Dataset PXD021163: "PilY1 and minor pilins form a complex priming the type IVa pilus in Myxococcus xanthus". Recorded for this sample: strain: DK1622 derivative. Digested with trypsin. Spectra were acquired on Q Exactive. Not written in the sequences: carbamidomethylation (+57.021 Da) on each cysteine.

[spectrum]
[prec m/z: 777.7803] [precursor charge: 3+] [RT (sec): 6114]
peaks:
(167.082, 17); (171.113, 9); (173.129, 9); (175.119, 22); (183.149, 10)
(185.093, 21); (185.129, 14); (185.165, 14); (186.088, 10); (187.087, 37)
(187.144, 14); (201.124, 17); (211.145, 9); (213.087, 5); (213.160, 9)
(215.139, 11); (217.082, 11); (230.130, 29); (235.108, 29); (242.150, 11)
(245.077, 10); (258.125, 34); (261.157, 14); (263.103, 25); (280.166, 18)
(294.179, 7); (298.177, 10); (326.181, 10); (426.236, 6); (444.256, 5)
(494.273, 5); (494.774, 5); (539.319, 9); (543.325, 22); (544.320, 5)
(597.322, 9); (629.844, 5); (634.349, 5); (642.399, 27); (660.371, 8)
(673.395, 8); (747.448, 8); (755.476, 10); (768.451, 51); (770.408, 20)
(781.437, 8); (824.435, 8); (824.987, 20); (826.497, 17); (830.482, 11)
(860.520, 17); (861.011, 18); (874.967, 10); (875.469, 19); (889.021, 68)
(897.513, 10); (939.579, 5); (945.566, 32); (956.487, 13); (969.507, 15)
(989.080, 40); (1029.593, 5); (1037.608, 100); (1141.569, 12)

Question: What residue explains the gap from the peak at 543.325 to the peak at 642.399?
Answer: The residue mass of valine (V) is 99.068, which matches the gap of 99.074.

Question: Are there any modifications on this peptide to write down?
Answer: No modification to report.

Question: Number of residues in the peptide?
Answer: 22 residues.

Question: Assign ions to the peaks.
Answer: y1 175.119 | y4 444.256 | y5 543.325 | y6 642.399 | y7 755.476 | y14++ 768.451 | y15++ 824.987 | y16++ 860.520 | y17++ 889.021 | y18++ 945.566 | y19++ 989.080 | y20++ 1037.608 | b2 258.125 | y3-NH3 326.181 | b9-H2O 875.469 | a2 230.130 | int PS-H2O 167.082 | int LG 171.113 | int SL-CO 173.129 | int LP-CO 183.149 | int PS 185.093 | int AL 185.129 | int IV-CO 185.165 | int SL 201.124 | int LP 211.145 | int IV 213.160 | int LGA 242.150 | int PSL-H2O 280.166 | int PSL 298.177 | int PSLGA 426.236 | int PSLGAL 539.319

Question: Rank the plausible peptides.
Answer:
* AWPSLGALPERVDLAIVVTPAR	99%

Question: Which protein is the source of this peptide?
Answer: Acetyltransferase, GNAT family (MXAN_4576, Q1D3M9), residues 84 to 105.

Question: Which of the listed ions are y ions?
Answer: y1, y4, y5, y6, y7, y14, y15, y16, y17, y18, y19 and y20.

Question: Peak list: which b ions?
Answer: b2.